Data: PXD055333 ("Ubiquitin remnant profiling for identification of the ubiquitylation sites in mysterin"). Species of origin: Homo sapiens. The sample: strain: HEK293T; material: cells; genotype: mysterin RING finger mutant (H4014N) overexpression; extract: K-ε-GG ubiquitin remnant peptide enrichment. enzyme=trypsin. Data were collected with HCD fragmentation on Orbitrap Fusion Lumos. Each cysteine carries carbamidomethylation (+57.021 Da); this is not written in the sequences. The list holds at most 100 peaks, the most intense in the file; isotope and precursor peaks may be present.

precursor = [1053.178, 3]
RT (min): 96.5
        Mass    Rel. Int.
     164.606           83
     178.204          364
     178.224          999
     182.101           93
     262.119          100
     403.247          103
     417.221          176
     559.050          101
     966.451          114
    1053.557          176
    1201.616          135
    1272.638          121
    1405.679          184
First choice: FNSPSSPDFVFMLSSK(gg)AGGCGLNLIGANR
ID confidence: 60%
Observed mass: 3156.512 Da
Identified fragments:
* 417.221 = y4
* 1201.616 = y12
* 1272.638 = y13
* 262.119 = b2